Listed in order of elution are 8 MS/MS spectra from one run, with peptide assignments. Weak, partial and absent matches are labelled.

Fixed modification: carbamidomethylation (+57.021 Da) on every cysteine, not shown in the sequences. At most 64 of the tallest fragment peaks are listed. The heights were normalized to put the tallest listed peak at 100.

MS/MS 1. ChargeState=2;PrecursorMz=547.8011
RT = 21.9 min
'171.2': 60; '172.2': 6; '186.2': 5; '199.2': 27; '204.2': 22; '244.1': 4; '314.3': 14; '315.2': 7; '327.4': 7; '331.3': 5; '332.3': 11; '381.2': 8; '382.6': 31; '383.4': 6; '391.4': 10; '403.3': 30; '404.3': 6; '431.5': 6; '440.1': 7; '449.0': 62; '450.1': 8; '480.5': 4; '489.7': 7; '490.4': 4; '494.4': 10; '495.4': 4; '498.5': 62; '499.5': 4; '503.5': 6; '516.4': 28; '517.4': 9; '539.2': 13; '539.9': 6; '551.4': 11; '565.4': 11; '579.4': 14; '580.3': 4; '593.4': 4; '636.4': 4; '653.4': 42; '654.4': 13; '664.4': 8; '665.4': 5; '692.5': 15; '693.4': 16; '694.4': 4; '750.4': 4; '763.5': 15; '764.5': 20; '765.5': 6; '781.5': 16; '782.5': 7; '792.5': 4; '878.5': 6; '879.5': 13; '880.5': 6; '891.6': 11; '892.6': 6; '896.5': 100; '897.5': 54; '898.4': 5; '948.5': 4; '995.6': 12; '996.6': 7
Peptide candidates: no confident match
Observed mass: 1093.588 Da

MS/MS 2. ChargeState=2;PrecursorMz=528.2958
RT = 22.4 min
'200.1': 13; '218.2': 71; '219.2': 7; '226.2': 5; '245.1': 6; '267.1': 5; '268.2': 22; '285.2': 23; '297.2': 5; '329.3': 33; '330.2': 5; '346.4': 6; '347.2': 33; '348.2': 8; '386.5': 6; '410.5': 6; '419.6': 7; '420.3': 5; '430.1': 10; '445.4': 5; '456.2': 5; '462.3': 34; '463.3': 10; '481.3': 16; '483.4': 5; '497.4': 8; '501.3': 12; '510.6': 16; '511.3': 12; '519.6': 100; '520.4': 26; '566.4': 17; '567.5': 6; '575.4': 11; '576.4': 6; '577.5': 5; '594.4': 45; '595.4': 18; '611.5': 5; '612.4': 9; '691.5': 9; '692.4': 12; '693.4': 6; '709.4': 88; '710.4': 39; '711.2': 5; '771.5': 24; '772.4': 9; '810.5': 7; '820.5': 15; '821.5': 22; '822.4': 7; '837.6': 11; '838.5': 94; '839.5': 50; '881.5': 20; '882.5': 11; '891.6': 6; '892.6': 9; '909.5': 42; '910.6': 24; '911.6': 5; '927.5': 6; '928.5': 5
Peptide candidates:
1. QRPVIN(+0.98)EAK: 0.99
Monoisotopic mass: 1054.5771 Da | Observed mass: 1054.577 Da
Peak assignments: y(2)-H2O = 200.1, y(2) = 218.2, b(2)-H2O = 267.1, b(2)-NH3 = 268.2, b(2) = 285.2, y(3) = 347.2, y(4) = 462.3, y(4) isotope = 463.3, b(4) = 481.3, precursor-H2O++ = 519.6, a(5) = 566.4, y(5) = 575.4, b(5) = 594.4, b(5) isotope = 595.4, b(6)-H2O = 691.5, b(6)-NH3 = 692.4, b(6)-NH3 isotope = 693.4, b(6) = 709.4, b(6) isotope = 710.4, y(7) = 771.5, y(7) isotope = 772.4, a(7) = 810.5, b(7)-H2O = 820.5, b(7)-NH3 = 821.5, b(7)-NH3 isotope = 822.4, b(7) = 838.5, b(7) isotope = 839.5, a(8) = 881.5, b(8)-H2O = 891.6, b(8)-NH3 = 892.6, b(8) = 909.5, y(8) = 927.5

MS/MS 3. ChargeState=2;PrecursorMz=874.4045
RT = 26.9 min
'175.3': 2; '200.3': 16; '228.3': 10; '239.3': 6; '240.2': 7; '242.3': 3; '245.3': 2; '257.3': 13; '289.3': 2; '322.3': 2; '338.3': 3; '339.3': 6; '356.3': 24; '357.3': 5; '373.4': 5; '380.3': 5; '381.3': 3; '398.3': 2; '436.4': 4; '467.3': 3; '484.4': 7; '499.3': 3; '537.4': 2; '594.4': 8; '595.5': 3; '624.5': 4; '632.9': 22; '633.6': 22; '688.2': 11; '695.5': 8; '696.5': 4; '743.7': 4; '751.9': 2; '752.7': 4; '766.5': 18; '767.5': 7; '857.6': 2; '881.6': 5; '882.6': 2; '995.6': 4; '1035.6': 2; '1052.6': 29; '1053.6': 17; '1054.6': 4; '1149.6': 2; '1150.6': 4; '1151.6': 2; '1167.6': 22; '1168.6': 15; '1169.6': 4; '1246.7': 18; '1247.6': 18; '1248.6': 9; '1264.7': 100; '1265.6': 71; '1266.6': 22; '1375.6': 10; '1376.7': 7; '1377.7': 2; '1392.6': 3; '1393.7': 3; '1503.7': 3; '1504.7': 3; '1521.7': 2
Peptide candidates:
1. NLQQPN(+0.98)GNDATGTFNR: 0.95
Monoisotopic mass: 1746.7921 Da | Observed mass: 1746.794 Da
Peak assignments: y(1) = 175.3, a(2) = 200.3, b(2) = 228.3, y(2) = 289.3, b(3)-H2O = 338.3, b(3)-NH3 = 339.3, b(3) = 356.3, b(3) isotope = 357.3, y(3) = 436.4, b(4)-NH3 = 467.3, b(4) = 484.4, y(4) = 537.4, y(5) = 594.4, y(5) isotope = 595.5, y(12)++ = 632.9, y(13)-H2O++ = 688.2, y(6) = 695.5, y(7) = 766.5, y(7) isotope = 767.5, y(8) = 881.6, y(8) isotope = 882.6, y(9) = 995.6, y(10) = 1052.6, b(10) = 1053.6, b(10) isotope = 1054.6, y(11)-H2O = 1149.6, y(11)-NH3 = 1150.6, y(11)-NH3 isotope = 1151.6, y(11) = 1167.6, y(11) isotope = 1168.6, y(12)-H2O = 1246.7, y(12)-NH3 = 1247.6, y(12)-NH3 isotope = 1248.6, y(12) = 1264.7, y(12) isotope = 1265.6, y(13)-NH3 = 1375.6, y(13)-NH3 isotope = 1376.7, y(13) = 1392.6, y(13) isotope = 1393.7, y(14)-NH3 = 1503.7, y(14)-NH3 isotope = 1504.7

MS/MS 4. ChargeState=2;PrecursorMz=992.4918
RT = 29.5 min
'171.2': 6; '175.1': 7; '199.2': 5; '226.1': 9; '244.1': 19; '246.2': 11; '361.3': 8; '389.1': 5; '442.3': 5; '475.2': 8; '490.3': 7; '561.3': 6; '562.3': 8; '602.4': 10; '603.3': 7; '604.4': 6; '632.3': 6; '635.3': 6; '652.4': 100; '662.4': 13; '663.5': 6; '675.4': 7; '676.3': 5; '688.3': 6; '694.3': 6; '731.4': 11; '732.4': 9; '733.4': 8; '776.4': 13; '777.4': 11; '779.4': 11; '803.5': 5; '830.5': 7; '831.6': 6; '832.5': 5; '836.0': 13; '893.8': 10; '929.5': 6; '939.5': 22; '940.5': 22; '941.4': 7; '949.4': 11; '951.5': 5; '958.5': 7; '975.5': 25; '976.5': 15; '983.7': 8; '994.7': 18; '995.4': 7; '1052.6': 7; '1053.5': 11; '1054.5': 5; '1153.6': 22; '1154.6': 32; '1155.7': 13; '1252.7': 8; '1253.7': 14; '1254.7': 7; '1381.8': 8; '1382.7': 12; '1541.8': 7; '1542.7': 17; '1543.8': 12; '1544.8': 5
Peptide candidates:
1. VVDKCEVTIYTNAEDVK picked at isotope +1: 0.98
Monoisotopic mass: 1981.9667 Da | Observed mass: 1982.969 Da (M+1 peak)
Peak assignments: a(2) = 171.2, b(2) = 199.2, y(2) = 246.2, y(3) = 361.3, b(4) = 442.3, y(4) = 490.3, y(5) = 561.3, b(5) = 602.4, y(6) = 675.4, b(6) = 731.4, y(7) = 776.4, b(7) = 830.5, y(8) = 939.5, y(9) = 1052.6, y(10) = 1153.6, y(11) = 1252.7, y(12) = 1381.8, y(13) = 1541.8

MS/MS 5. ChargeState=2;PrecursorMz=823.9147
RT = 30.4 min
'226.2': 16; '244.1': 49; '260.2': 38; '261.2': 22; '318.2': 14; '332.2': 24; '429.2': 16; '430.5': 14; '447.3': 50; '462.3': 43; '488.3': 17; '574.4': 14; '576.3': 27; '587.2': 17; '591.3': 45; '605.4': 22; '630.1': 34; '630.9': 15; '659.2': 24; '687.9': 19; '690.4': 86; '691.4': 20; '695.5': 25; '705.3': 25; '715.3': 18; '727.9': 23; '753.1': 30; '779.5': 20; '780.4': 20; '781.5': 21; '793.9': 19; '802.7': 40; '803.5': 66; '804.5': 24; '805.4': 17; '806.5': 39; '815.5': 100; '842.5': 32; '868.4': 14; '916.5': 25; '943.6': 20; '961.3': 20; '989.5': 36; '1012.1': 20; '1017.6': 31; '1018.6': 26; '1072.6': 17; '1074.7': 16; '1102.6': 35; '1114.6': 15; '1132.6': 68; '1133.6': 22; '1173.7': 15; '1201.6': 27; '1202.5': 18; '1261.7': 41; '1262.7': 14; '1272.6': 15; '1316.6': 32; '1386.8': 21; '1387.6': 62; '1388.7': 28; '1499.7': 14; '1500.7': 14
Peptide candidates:
1. (+43.01)-VDKEDTIIVEGSGNK: 0.90
Monoisotopic mass: 1645.8159 Da | Observed mass: 1645.815 Da
Peak assignments: y(2)-NH3 = 244.1, y(2) = 261.2, y(3) = 318.2, y(5) = 462.3, y(6)-NH3 = 574.4, y(6) = 591.3, y(7) = 690.4, y(7) isotope = 691.4, y(13)++ = 695.5, y(14)++ = 753.1, y(8) = 803.5, y(8) isotope = 804.5, y(9) = 916.5, y(10) = 1017.6, y(11) = 1132.6, y(11) isotope = 1133.6, y(12) = 1261.7, y(12) isotope = 1262.7, b(13) = 1386.8

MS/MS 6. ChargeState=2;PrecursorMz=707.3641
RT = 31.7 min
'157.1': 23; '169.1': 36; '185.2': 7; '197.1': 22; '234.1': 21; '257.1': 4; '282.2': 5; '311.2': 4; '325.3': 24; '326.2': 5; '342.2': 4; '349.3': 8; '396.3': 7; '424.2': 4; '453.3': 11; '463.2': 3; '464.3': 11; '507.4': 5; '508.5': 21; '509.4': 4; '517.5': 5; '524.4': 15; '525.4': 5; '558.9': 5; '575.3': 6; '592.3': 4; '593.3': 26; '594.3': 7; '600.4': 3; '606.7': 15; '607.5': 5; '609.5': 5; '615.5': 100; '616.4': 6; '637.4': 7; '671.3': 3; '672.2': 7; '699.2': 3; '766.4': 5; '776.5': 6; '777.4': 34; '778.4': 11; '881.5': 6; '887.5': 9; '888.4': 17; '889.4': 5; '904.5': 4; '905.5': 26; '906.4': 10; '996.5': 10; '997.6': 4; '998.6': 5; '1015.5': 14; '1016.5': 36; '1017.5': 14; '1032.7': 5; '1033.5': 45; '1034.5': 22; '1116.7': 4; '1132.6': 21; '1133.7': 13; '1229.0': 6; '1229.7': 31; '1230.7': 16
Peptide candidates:
1. ALPVQQAIEN(+0.98)DSK: 0.98
Monoisotopic mass: 1412.7147 Da | Observed mass: 1412.714 Da
Peak assignments: a(2) = 157.1, b(2) = 185.2, y(2) = 234.1, b(3) = 282.2, y(3) = 349.3, y(8)++ = 453.3, y(4) = 464.3, y(9)-H2O++ = 508.5, b(5) = 509.4, y(9)++ = 517.5, y(5)-H2O = 575.3, y(5) = 593.3, y(5) isotope = 594.3, a(6) = 609.5, y(11)++ = 615.5, b(6) = 637.4, y(7) = 777.4, y(7) isotope = 778.4, y(8)-H2O = 887.5, y(8)-NH3 = 888.4, y(8)-NH3 isotope = 889.4, y(8) = 905.5, y(8) isotope = 906.4, y(9)-H2O = 1015.5, y(9)-NH3 = 1016.5, y(9)-NH3 isotope = 1017.5, y(9) = 1033.5, y(9) isotope = 1034.5, y(10) = 1132.6, y(10) isotope = 1133.7, y(11) = 1229.7, y(11) isotope = 1230.7

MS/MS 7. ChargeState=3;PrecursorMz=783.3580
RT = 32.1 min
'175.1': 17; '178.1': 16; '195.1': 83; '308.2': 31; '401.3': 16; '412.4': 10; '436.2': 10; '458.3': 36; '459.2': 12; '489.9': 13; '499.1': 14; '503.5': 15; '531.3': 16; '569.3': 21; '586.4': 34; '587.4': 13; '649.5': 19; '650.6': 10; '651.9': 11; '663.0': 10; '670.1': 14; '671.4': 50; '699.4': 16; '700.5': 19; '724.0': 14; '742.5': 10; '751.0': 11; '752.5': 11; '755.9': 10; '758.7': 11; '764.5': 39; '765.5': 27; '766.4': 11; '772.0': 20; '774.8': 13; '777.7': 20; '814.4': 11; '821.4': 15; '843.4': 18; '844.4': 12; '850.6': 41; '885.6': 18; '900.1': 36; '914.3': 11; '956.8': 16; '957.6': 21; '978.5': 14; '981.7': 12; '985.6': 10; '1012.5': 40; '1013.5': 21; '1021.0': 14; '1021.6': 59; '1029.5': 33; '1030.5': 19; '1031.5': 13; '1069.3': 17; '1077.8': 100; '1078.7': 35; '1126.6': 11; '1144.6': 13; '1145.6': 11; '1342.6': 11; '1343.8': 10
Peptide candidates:
1. GHIQNVGDYPTDGSWIQGPER with a sodium ion in place of a proton (+21.982 Da); the site is not settled: 0.90
Observed mass: 2347.052 Da
Peak assignments: y(1) = 175.1, b(2) = 195.1, b(3) = 308.2, y(3) = 401.3, b(4) = 436.2, y(4) = 458.3, y(4) isotope = 459.2, y(5)-NH3 = 569.3, y(5) = 586.4, y(5) isotope = 587.4, b(6) = 649.5, b(6) isotope = 650.6, y(12)-H2O++ = 663.0, y(6) = 699.4, y(20)+++ = 764.5, precursor-H2O+++ = 777.7, b(8) = 843.4, b(8) isotope = 844.4, y(15)++ = 850.6, y(7) = 885.6, y(16)++ = 900.1, y(17)++ = 956.8, a(9) = 978.5, y(18)++ = 1021.0, y(9) = 1029.5, y(9) isotope = 1030.5, y(19)++ = 1077.8, y(10)-H2O = 1126.6, y(10) = 1144.6, y(10) isotope = 1145.6, y(12) = 1342.6, y(12) isotope = 1343.8

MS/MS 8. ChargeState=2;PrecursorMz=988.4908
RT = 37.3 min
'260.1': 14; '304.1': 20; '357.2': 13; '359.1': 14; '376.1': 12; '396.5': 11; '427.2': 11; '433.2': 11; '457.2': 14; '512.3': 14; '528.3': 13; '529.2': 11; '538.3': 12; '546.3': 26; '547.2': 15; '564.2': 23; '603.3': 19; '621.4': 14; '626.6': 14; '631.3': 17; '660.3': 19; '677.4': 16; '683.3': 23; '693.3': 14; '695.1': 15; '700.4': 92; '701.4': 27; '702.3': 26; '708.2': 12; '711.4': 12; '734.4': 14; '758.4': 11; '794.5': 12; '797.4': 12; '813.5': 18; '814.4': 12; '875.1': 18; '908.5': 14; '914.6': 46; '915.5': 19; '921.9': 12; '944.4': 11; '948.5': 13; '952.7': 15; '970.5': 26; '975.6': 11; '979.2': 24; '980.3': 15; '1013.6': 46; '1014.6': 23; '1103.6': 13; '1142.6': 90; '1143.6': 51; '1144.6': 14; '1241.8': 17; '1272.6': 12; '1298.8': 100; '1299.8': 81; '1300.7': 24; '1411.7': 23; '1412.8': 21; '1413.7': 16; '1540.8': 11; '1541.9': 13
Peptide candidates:
1. STDMEIGVEVTIPAEVER picked at isotope +1: 0.98
Monoisotopic mass: 1973.9616 Da | Observed mass: 1974.967 Da (M+1 peak)
Peak assignments: b(3) or y(2) = 304.1, b(5)-H2O = 546.3, b(5) = 564.2, y(5) = 603.3, y(11)++ = 621.4, b(6) = 677.4, y(6)-NH3 = 683.3, y(6) = 700.4, y(6) isotope = 701.4, b(7) = 734.4, y(7) = 813.5, y(7) isotope = 814.4, y(8) = 914.6, y(8) isotope = 915.5, b(9)-H2O or y(17)++ = 944.4, precursor-H2O++ = 979.2, y(9) = 1013.6, y(9) isotope = 1014.6, y(10) = 1142.6, y(10) isotope = 1143.6, y(11) = 1241.8, y(12) = 1298.8, y(12) isotope = 1299.8, y(13) = 1411.7, y(13) isotope = 1412.8, y(14) = 1540.8, y(14) isotope = 1541.9

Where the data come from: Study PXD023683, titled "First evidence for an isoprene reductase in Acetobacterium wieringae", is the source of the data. Sample details: organism: enrichment culture (Acetobacterium wieringae and Comamonas sp.); material: cells; medium: H2/bicarbonate minimal medium; treatment: isoprene; time: 10 days. enzyme=trypsin. Run on Orbitrap Fusion Lumos, fragmented with HCD. Fragment tolerance: 0.5 m/z.